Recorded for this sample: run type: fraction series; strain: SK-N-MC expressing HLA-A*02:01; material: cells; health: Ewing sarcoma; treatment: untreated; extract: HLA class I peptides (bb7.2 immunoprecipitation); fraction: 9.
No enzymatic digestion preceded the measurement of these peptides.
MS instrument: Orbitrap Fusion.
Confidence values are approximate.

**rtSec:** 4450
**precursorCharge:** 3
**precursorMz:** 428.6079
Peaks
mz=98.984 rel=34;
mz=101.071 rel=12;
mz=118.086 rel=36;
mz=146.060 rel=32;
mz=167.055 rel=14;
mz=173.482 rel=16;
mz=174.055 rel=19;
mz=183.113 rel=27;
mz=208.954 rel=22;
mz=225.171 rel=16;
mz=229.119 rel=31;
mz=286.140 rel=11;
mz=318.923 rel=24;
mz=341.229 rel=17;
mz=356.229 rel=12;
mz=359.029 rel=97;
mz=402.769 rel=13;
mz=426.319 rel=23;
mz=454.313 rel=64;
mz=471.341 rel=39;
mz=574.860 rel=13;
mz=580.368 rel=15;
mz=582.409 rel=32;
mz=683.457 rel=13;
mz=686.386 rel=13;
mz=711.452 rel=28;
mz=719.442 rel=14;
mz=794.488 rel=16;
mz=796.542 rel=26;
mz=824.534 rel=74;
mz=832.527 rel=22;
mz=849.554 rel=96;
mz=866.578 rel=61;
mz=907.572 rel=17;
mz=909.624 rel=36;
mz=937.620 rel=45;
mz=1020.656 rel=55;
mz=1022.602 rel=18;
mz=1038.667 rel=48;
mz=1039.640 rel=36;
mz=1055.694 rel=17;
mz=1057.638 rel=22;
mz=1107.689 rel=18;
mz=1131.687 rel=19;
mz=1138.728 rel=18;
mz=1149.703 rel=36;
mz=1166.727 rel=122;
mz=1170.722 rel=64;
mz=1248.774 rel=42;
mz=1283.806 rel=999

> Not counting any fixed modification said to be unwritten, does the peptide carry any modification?
None.

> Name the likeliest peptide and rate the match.
  RIAIKEILTQV | firm

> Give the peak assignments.
imm(Q) at 101.071, y1 at 118.086, y2-NH3 at 229.119, b3 at 341.229, b6++ at 356.229, a4 at 426.319, b4 at 454.313, b10-H2O++ at 574.860, b5 at 582.409, a6 at 683.457, b6 at 711.452, a7 at 796.542, b7 at 824.534, a8 at 909.624, b8 at 937.620, b9-H2O at 1020.656, b9 at 1038.667, a10 at 1138.728, b10-NH3 at 1149.703, b10 at 1166.727, precursor at 1283.806

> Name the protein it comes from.
Clusterin-associated protein 1 (CLUAP1, Q96AJ1), residues 186 to 196.

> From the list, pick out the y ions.
y1.